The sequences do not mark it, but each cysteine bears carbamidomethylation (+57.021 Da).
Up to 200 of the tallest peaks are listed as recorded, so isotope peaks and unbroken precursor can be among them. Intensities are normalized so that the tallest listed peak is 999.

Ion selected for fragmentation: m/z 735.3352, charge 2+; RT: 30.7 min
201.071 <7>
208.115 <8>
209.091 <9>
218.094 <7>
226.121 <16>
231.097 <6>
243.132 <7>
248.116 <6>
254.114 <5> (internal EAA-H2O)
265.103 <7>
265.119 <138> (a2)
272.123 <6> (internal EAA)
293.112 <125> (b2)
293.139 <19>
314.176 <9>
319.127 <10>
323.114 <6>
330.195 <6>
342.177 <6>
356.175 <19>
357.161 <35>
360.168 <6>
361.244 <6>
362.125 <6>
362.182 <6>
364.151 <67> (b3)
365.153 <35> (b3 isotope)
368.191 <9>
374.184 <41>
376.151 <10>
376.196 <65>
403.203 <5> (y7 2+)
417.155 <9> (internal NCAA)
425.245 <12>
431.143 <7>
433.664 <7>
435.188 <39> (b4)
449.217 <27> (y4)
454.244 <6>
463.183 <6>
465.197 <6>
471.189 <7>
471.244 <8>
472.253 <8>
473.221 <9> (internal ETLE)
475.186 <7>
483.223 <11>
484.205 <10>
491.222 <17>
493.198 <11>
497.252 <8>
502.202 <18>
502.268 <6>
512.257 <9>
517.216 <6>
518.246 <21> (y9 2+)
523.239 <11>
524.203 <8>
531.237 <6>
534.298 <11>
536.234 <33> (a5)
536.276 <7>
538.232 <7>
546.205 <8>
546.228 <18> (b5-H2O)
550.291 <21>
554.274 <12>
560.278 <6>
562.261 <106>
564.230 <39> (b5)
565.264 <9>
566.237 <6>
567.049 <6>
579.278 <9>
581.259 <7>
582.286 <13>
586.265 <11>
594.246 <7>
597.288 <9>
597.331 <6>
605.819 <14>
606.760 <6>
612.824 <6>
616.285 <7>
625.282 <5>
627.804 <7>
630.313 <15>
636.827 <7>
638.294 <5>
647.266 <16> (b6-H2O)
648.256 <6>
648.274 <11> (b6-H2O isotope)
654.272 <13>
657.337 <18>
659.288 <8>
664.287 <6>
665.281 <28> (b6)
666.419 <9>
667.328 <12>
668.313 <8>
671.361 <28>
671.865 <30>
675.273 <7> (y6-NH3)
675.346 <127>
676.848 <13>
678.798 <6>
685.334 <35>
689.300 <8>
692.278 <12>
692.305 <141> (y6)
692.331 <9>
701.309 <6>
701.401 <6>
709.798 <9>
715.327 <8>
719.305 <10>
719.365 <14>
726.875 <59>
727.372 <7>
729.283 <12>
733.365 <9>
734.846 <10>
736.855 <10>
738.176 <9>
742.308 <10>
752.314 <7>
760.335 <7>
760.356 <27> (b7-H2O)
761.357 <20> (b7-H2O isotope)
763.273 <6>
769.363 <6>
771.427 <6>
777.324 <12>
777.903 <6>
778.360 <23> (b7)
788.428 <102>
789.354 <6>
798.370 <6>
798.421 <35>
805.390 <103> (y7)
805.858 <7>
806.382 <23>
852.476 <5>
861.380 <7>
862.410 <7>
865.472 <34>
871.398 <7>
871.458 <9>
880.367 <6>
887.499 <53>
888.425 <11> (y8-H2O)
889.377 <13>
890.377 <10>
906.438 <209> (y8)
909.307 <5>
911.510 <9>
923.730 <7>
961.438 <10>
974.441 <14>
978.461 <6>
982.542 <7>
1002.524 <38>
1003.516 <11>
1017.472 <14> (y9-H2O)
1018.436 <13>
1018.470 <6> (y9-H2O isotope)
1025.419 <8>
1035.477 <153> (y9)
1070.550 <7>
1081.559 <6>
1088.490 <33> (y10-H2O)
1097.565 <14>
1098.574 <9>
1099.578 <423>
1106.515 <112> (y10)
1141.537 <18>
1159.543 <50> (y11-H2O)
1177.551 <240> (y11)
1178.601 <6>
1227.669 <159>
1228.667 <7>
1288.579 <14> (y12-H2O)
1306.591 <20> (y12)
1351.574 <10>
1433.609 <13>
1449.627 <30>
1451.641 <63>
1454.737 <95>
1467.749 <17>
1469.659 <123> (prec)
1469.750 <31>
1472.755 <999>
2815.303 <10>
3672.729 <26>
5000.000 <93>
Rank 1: YEAAETLENCAAK
Match confidence: 99%
Other possibilities: none
Formula: C61H96N16O24S
Monoisotopic mass: 1468.6504 Da
Explained intensity: 33%
Bond coverage: 8 of 12
Neutral mass: 1468.656 Da
Order not fixed by the main ion series: E8-N9, C10-K13

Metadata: The specimen is from Adineta vaga. Conditions of this sample: material: whole animal soluble protein extract. Protease for the digest: trypsin. The instrument was timsTOF Pro.